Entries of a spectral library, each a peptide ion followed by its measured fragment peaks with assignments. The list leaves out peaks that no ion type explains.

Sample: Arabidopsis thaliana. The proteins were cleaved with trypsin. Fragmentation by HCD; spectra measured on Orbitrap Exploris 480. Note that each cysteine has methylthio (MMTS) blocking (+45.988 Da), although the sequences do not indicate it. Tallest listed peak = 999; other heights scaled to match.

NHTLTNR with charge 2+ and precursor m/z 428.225
604.342   999 y5+
252.110   613 b2+
235.083   469 b2-NH3+
503.295   349 y4+
362.199   301 y6-H2O++
175.120   194 y1+
419.714   153 precursor-NH3++
371.206   152 y6++
224.115   152 a2+
586.333   119 y5-H2O+
336.131   109 b3-NH3+
390.212   105 y3+
353.157   70 b3+
289.163   67 y2+
Match probability: 99%

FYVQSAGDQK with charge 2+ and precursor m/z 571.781
283.145   999 a2+
120.081   850 imm. F
136.076   622 imm. Y
832.419   425 y8+
311.140   412 b2+
605.291   355 y6+
716.321   248 y7-NH3+
733.348   220 y7+
275.172   210 y2+
258.146   182 y2-NH3+
518.259   147 y5+
129.103   134 y1-H2O+
447.221   113 y4+
715.340   112 y7-H2O+
147.113   96 y1+
228.135   93 int VQ
257.161   87 y2-H2O+
235.145   81 int YV-CO
995.477   62 y9+
130.087   52 y1-NH3+
391.196   45 int YVQ
159.077   43 int SA
263.140   32 int YV
216.099   27 int QS
Match probability: 90%

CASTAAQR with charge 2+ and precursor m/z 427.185
633.333   999 y6+
193.047   742 a2+
445.253   403 y4+
221.042   389 b2+
546.302   244 y5+
374.216   231 y3+
122.010   174 a1+
704.372   145 y7+
175.119   141 y1+
286.152   75 y2-NH3+
308.074   74 b3+
264.649   56 y5-H2O++
143.082   53 int AA
189.087   49 int ST
308.164   49 y6-H2O++
Match probability: 99%

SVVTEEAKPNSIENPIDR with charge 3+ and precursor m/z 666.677
1154.582   999 y10+
159.113   852 a2+
187.108   559 b2+
856.928   300 y15++
906.462   195 y16++
175.119   173 y1+
743.370   169 y6+
806.405   156 y14++
200.140   140 int AK
641.843   139 y11++
614.327   128 y5+
500.283   126 y4+
231.098   120 int TE
741.882   114 y13++
577.794   110 y10++
360.141   99 int TEE
431.179   98 int TEEA
201.124   97 int VT
286.176   96 b3+
173.129   76 int VT-CO
677.362   65 y12++
943.486   64 y8+
203.103   57 int TE-CO
183.114   52 int VT-H2O
848.421   46 y15-NH3++
387.225   45 b4+
1137.560   43 y10-NH3+
1057.532   43 y9+
733.373   41 y13-NH3++
1282.677   41 y11+
329.183   39 int EAK
459.210   39 int VTEE
250.646   39 y4++
797.405   32 y14-H2O++
1353.720   28 y12+
259.093   27 int EE
290.146   26 y2+
1136.566   26 y10-H2O+
213.087   25 int TE-H2O
847.918   24 y15-H2O++
732.883   24 y13-H2O++
212.104   22 int PN
856.455   22 y7+
633.327   21 y11-NH3++
Match probability: 99%

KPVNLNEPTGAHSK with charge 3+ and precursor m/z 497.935
697.365   999 y7+
600.311   565 y6+
349.186   527 y7++
666.395   512 b6+
552.352   445 b5+
795.438   376 b7+
129.103   317 y1-H2O+
439.268   290 b4+
679.354   270 y7-H2O+
422.241   250 b4-NH3+
649.369   247 b6-NH3+
371.205   193 y3+
778.413   155 b7-NH3+
325.224   143 b3+
464.226   136 int PTGAH
311.172   132 int PVN
234.146   118 y2+
808.397   117 y8-H2O+
582.300   114 y6-H2O+
169.134   112 int PV-CO
228.135   106 int NL
147.113   104 y1+
404.702   87 y8-H2O++
225.099   86 int HS
171.113   83 int PT-CO
424.259   80 int PVNL
307.214   80 b3-H2O+
535.325   79 b5-NH3+
524.357   78 a5+
266.125   74 int GAH
481.251   71 y5-H2O+
340.181   71 y7-H2O++
226.083   71 int NE-H2O
442.243   69 y4+
226.156   69 b2+
244.094   66 int NE
767.443   65 a7+
199.108   62 int PT
130.087   62 y1-NH3+
197.129   60 int PV
353.194   59 y3-H2O+
538.301   58 int PVNLN
200.140   57 int NL-CO
389.709   55 b7-NH3++
398.222   54 b7++
826.412   49 y8+
214.119   48 int VN
333.701   46 b6++
367.173   44 int TGAH
Match probability: 99%

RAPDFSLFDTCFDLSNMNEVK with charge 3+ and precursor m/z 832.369
120.081   999 imm. F
787.410   556 b7+
1049.504   530 b9+
821.384   440 y7+
934.477   421 b8+
674.328   321 b6+
759.419   281 a7+
734.350   200 y6+
575.783   189 b10++
263.104   183 int DF
656.318   160 b6-H2O+
244.093   159 int NE
1150.562   154 b10+
440.228   145 b4+
1196.566   126 y10+
1299.555   126 b11+
201.124   120 int SL
1561.646   119 b13+
1132.554   117 b10-H2O+
129.103   116 y1-H2O+
246.183   114 y2+
147.113   111 y1+
620.306   110 y5+
489.270   97 y4+
1345.553   93 y11+
587.301   87 b5+
130.087   85 y1-NH3+
Match probability: 99%